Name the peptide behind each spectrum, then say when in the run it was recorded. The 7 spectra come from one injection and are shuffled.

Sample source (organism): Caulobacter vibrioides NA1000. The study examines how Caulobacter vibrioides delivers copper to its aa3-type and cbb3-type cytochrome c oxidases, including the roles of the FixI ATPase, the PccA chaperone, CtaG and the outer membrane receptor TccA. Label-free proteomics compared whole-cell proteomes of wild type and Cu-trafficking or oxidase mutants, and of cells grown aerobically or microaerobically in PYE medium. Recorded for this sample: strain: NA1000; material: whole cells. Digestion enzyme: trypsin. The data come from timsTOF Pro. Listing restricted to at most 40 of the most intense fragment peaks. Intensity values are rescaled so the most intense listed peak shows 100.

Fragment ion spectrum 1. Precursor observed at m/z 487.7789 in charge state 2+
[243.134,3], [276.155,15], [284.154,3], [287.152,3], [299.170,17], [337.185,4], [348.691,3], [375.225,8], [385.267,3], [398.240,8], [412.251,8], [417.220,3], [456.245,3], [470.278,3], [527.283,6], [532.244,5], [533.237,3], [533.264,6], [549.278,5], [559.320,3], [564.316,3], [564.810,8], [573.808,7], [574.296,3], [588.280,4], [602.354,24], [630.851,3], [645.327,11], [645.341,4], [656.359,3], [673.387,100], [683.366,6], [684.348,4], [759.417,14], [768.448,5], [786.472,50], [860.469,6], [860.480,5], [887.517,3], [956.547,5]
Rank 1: STIANLVEK
ID confidence: near certain
Ions assigned:
[243.134,3] n/a, [276.155,15] y2, [284.154,3] n/a, [287.152,3] n/a, [299.170,17] int IAN, [337.185,4] n/a, [348.691,3] n/a, [375.225,8] y3, [385.267,3] n/a, [398.240,8] int ANLV, [412.251,8] n/a, [417.220,3] n/a, [456.245,3] int NLVE, [470.278,3] n/a, [527.283,6] n/a, [532.244,5] n/a, [533.237,3] n/a, [533.264,6] n/a, [549.278,5] n/a, [559.320,3] n/a, [564.316,3] n/a, [564.810,8] n/a, [573.808,7] n/a, [574.296,3] n/a, [588.280,4] n/a, [602.354,24] y5, [630.851,3] n/a, [645.327,11] n/a, [645.341,4] n/a, [656.359,3] y6-NH3, [673.387,100] y6, [683.366,6] n/a, [684.348,4] n/a, [759.417,14] n/a, [768.448,5] y7-H2O, [786.472,50] y7, [860.469,6] n/a, [860.480,5] n/a, [887.517,3] y8, [956.547,5] n/a
Eluted at 29.7 min

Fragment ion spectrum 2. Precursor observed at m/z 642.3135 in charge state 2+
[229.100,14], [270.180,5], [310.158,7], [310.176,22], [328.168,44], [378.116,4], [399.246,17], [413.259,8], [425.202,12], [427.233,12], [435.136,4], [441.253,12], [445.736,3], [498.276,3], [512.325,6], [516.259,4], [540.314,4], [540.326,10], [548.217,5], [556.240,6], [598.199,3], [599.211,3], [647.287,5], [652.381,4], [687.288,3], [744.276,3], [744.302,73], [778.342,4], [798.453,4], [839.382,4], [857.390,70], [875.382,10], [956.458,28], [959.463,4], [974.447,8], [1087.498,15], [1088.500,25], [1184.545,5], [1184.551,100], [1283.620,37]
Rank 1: VPMVLGMMDYK
ID confidence: near certain
Ions assigned:
[229.100,14] int PM, [270.180,5] int VLG, [310.158,7] b3-H2O, [310.176,22] y2, [328.168,44] b3, [378.116,4] int MMD, [399.246,17] n/a, [413.259,8] n/a, [425.202,12] y3, [427.233,12] b4, [435.136,4] int GMMD, [441.253,12] int PMVL, [445.736,3] n/a, [498.276,3] int PMVLG, [512.325,6] a5, [516.259,4] n/a, [540.314,4] n/a, [540.326,10] b5, [548.217,5] n/a, [556.240,6] y4, [598.199,3] n/a, [599.211,3] n/a, [647.287,5] n/a, [652.381,4] n/a, [687.288,3] y5, [744.276,3] n/a, [744.302,73] y6, [778.342,4] n/a, [798.453,4] n/a, [839.382,4] y7-H2O, [857.390,70] y7, [875.382,10] n/a, [956.458,28] y8, [959.463,4] n/a, [974.447,8] b9, [1087.498,15] y9, [1088.500,25] n/a, [1184.545,5] n/a, [1184.551,100] y10, [1283.620,37] p
Eluted at 41.2 min

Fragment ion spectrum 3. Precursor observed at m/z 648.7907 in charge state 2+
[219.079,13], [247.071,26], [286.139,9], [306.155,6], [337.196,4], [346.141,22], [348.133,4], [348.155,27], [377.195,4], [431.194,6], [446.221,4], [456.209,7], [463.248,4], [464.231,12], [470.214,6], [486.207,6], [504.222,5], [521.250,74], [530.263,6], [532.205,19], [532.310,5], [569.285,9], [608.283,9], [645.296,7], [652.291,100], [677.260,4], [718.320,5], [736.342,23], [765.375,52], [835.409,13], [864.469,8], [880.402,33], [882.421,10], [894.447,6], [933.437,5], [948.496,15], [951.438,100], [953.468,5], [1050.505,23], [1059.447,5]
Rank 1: DMVADLMGSAMR
ID confidence: near certain
Ions assigned:
[219.079,13] a2, [247.071,26] b2, [286.139,9] int VAD, [306.155,6] y2, [337.196,4] n/a, [346.141,22] b3, [348.133,4] n/a, [348.155,27] n/a, [377.195,4] y3, [431.194,6] int ADLM, [446.221,4] y4-H2O, [456.209,7] n/a, [463.248,4] n/a, [464.231,12] y4, [470.214,6] n/a, [486.207,6] n/a, [504.222,5] y5-NH3, [521.250,74] y5, [530.263,6] n/a, [532.205,19] b5, [532.310,5] n/a, [569.285,9] n/a, [608.283,9] n/a, [645.296,7] b6, [652.291,100] y6, [677.260,4] n/a, [718.320,5] n/a, [736.342,23] n/a, [765.375,52] y7, [835.409,13] n/a, [864.469,8] n/a, [880.402,33] y8, [882.421,10] n/a, [894.447,6] n/a, [933.437,5] y9-H2O, [948.496,15] n/a, [951.438,100] y9, [953.468,5] n/a, [1050.505,23] y10, [1059.447,5] n/a
Eluted at 42.3 min

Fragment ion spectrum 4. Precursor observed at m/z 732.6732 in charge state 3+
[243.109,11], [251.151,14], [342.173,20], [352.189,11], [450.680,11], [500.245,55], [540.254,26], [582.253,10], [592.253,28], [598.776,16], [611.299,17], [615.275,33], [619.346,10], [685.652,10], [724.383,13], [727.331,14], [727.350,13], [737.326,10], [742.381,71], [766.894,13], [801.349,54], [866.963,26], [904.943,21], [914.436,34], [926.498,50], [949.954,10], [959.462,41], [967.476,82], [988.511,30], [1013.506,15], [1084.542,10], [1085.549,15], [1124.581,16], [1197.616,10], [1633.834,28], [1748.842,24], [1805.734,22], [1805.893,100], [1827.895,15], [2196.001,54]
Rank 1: DM(ox)QGDTPTHLAVIWDHSEK
ID confidence: near certain
Ions assigned:
[243.109,11] n/a, [251.151,14] int HL, [342.173,20] n/a, [352.189,11] n/a, [450.680,11] n/a, [500.245,55] y4, [540.254,26] n/a, [582.253,10] n/a, [592.253,28] b11++, [598.776,16] n/a, [611.299,17] n/a, [615.275,33] y5, [619.346,10] n/a, [685.652,10] n/a, [724.383,13] n/a, [727.331,14] n/a, [727.350,13] n/a, [737.326,10] n/a, [742.381,71] n/a, [766.894,13] y13++, [801.349,54] y6, [866.963,26] n/a, [904.943,21] n/a, [914.436,34] y7, [926.498,50] n/a, [949.954,10] n/a, [959.462,41] n/a, [967.476,82] y17++, [988.511,30] n/a, [1013.506,15] y8, [1084.542,10] y9, [1085.549,15] n/a, [1124.581,16] n/a, [1197.616,10] y10, [1633.834,28] y14, [1748.842,24] y15, [1805.734,22] n/a, [1805.893,100] y16, [1827.895,15] n/a, [2196.001,54] p
Eluted at 34.5 min

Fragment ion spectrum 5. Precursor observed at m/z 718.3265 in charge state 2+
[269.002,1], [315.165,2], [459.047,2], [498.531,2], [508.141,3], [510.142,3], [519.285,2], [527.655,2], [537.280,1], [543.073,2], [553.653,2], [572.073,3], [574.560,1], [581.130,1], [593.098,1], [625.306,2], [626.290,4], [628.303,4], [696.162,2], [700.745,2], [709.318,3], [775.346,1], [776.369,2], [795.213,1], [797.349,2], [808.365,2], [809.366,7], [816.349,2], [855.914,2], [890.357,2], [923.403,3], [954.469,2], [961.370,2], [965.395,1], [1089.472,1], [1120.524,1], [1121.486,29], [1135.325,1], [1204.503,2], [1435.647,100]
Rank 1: GEKPTDFQGEDGR
ID confidence: near certain
Ions assigned:
[269.002,1] n/a, [315.165,2] b3, [459.047,2] n/a, [498.531,2] n/a, [508.141,3] n/a, [510.142,3] n/a, [519.285,2] n/a, [527.655,2] n/a, [537.280,1] n/a, [543.073,2] n/a, [553.653,2] n/a, [572.073,3] n/a, [574.560,1] n/a, [581.130,1] n/a, [593.098,1] n/a, [625.306,2] y11++, [626.290,4] n/a, [628.303,4] b6, [696.162,2] n/a, [700.745,2] n/a, [709.318,3] p-H2O++, [775.346,1] n/a, [776.369,2] n/a, [795.213,1] n/a, [797.349,2] n/a, [808.365,2] y7, [809.366,7] n/a, [816.349,2] n/a, [855.914,2] n/a, [890.357,2] n/a, [923.403,3] y8, [954.469,2] n/a, [961.370,2] n/a, [965.395,1] n/a, [1089.472,1] b10, [1120.524,1] n/a, [1121.486,29] y10, [1135.325,1] n/a, [1204.503,2] b11, [1435.647,100] p
Eluted at 16.6 min

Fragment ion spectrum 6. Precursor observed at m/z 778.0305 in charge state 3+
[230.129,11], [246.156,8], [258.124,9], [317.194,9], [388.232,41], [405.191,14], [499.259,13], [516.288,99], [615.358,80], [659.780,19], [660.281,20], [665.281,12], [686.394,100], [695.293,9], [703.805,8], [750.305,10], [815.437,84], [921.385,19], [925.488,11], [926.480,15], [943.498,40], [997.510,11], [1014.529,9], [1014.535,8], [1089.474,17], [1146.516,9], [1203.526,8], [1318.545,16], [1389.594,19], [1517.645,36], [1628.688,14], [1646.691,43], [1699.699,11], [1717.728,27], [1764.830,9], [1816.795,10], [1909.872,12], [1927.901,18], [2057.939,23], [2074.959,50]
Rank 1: AWFYSHEPAGGDAQEAVQAAAR
ID confidence: near certain
Ions assigned:
[230.129,11] a2, [246.156,8] y2, [258.124,9] b2, [317.194,9] y3, [388.232,41] y4, [405.191,14] b3, [499.259,13] y5-NH3, [516.288,99] y5, [615.358,80] y6, [659.780,19] b12++, [660.281,20] b12++ iso1, [665.281,12] n/a, [686.394,100] y7, [695.293,9] b13++, [703.805,8] n/a, [750.305,10] n/a, [815.437,84] y8, [921.385,19] b7, [925.488,11] y9-H2O, [926.480,15] y9-NH3, [943.498,40] y9, [997.510,11] y10-NH3, [1014.529,9] n/a, [1014.535,8] y10, [1089.474,17] b9, [1146.516,9] n/a, [1203.526,8] b11, [1318.545,16] b12, [1389.594,19] b13, [1517.645,36] b14, [1628.688,14] b15-H2O, [1646.691,43] b15, [1699.699,11] b16-H2O, [1717.728,27] b16, [1764.830,9] y18, [1816.795,10] b17, [1909.872,12] y19-H2O, [1927.901,18] y19, [2057.939,23] y20-NH3, [2074.959,50] y20
Eluted at 34.0 min

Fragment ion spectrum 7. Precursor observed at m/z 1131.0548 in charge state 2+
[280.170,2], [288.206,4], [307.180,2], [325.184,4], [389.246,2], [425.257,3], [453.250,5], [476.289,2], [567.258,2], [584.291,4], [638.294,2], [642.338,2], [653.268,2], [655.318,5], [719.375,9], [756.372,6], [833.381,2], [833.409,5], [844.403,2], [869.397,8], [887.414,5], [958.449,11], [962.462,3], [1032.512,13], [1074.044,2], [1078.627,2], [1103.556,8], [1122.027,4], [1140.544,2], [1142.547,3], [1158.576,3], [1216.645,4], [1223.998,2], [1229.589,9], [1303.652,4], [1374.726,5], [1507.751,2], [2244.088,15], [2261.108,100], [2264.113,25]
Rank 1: NPIQMATMASIAAQNDAGSTLR
ID confidence: near certain
Ions assigned:
[280.170,2] n/a, [288.206,4] y2, [307.180,2] b3-H2O, [325.184,4] b3, [389.246,2] y3, [425.257,3] n/a, [453.250,5] b4, [476.289,2] y4, [567.258,2] b5-NH3, [584.291,4] b5, [638.294,2] b6-NH3, [642.338,2] n/a, [653.268,2] n/a, [655.318,5] b6, [719.375,9] y7, [756.372,6] b7, [833.381,2] n/a, [833.409,5] y8, [844.403,2] n/a, [869.397,8] b8-H2O, [887.414,5] b8, [958.449,11] b9, [962.462,3] n/a, [1032.512,13] y10, [1074.044,2] y21++, [1078.627,2] n/a, [1103.556,8] y11, [1122.027,4] p-H2O++, [1140.544,2] b11-H2O, [1142.547,3] n/a, [1158.576,3] b11, [1216.645,4] y12, [1223.998,2] n/a, [1229.589,9] b12, [1303.652,4] y13, [1374.726,5] y14, [1507.751,2] n/a, [2244.088,15] n/a, [2261.108,100] p, [2264.113,25] n/a
Eluted at 40.4 min